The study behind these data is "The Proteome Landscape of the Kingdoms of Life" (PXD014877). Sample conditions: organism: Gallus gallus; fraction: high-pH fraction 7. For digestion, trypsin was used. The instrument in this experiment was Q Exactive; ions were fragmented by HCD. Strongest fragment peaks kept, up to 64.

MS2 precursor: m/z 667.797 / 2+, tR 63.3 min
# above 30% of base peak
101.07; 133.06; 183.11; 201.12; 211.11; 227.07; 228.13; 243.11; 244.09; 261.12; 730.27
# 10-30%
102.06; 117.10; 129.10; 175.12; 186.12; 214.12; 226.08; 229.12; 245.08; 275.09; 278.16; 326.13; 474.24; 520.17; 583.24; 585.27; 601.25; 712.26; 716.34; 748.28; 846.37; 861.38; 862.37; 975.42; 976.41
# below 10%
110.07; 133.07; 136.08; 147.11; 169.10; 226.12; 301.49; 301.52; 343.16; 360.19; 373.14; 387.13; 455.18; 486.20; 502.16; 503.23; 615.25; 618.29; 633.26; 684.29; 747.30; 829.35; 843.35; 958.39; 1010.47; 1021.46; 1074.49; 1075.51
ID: EVDEQM[Oxidation]INVQN
Confidence: low
Lower-ranked matches: EVDEQM[Oxidation]LNVQN (low)
Measured neutral mass: 1333.579 Da
Marked peaks under the best match: y1 (133.06), y2 (261.12), y3 (360.19), y4 (474.24), b2 (229.12), b5 (601.25), b6 (748.28), b7 (861.38), b8 (975.42), b9 (1074.49), y2-H2O (243.11), y2-NH3 (244.09), y3-NH3 (343.16), b2-H2O (211.11), b3-H2O (326.13), b4-H2O (455.18), b5-H2O (583.24), b6-CH4SO (684.29), b6-H2O (730.27), b7-H2O (843.35), b8-NH3 (958.39), a1 (102.06), a2 (201.12), int(NV-CO) (186.12), int(NV) (214.12), int(DE-H2O) (227.07), int(IN) (228.13), int(DE) (245.08), int(DEQ) (373.14), int(QM[Oxidation]IN) (503.23), int(DEQM[Oxidation]) (520.17), Imm-Q (101.07)